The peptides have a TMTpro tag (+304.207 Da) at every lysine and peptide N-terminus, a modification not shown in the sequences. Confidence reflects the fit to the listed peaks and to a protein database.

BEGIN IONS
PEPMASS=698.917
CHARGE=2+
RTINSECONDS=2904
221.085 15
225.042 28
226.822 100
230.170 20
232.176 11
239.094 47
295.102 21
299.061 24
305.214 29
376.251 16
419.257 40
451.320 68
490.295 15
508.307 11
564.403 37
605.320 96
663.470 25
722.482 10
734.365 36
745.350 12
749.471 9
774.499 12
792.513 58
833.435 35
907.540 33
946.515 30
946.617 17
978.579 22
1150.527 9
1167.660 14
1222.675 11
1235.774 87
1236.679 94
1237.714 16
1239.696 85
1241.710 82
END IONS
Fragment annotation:
305.214  intact tag
419.257  b1+
451.320  y1+
490.295  b2+
564.403  y2+
605.320  b3+
663.470  y3+
734.365  b4+
774.499  y4-H2O+
792.513  y4+
833.435  b5+
907.540  y5+
946.515  b6+
978.579  y6+
Best hit: NAN(+0.98)EVLK
Probability correct: 0.99
Formula: C49[13C]14H107N11[15N]4O19; Calculated monoisotopic mass: 1395.8219 Da; Matched intensity: 42%; Protein match: NADH dehydrogenase I chain G (nuoG, Q6MIR8); Location: 274-280; Species: Bdellovibrio bacteriovorus; Order taken from the database: none

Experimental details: Protease used: trypsin. The mass spectrometer was Orbitrap Fusion Lumos.